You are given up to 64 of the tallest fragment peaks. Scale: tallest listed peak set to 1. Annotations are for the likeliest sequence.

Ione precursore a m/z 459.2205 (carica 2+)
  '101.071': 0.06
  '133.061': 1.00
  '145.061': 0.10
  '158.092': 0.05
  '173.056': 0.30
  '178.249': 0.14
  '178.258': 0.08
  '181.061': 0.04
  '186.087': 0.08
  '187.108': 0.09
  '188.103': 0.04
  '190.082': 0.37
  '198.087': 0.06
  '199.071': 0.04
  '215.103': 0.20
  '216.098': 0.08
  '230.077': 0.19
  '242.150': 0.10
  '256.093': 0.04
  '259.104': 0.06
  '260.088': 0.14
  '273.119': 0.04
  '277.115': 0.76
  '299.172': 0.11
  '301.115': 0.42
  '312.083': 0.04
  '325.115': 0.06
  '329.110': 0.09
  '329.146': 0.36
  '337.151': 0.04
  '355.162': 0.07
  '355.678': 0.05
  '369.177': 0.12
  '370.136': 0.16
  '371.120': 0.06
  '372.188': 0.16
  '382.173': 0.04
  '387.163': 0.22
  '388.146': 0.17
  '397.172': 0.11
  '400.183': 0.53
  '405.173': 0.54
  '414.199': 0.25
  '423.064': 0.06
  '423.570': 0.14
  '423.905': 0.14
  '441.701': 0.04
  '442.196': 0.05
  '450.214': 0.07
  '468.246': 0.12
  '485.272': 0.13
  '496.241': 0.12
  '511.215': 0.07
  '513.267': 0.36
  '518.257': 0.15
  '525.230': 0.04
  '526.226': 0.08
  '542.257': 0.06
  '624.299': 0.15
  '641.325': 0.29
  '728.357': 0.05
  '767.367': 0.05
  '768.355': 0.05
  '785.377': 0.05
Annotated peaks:
133.061 → y1
190.082 → y2
277.115 → y3
405.173 → y4
518.257 → y5
215.103 → b2
329.146 → b3
400.183 → b4
513.267 → b5
641.325 → b6
728.357 → b7
785.377 → b8
173.056 → y2-NH3
259.104 → y3-H2O
260.088 → y3-NH3
387.163 → y4-H2O
388.146 → y4-NH3
382.173 → b4-H2O
496.241 → b5-NH3
624.299 → b6-NH3
767.367 → b8-H2O
768.355 → b8-NH3
187.108 → a2
372.188 → a4
485.272 → a5
450.214 → parent-H2O 2+
145.061 → int(SG)
158.092 → int(NA-CO)
186.087 → int(NA)
188.103 → int(QS-CO)
198.087 → int(QS-H2O)
216.098 → int(QS)
230.077 → int(DN)
242.150 → int(LQ)
273.119 → int(QSG)
299.172 → int(NAL)
301.115 → int(DNA)
414.199 → int(DNAL)
101.071 → Imm-Q
Peptide call: VDNALQSGN - 0.99
Mods: none | Elemental formula: C36H60N12O16 | Monoisotopic mass: 916.4250 Da | Precursor mass error: +1.5 ppm | Intensity explained: 80% | Cleavages seen: 7 of 8 | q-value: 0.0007

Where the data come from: Taxon: Homo sapiens. The protein sample was treated with trypsin for digestion. Instrument used: Orbitrap Fusion Lumos. Fragmentation used: HCD.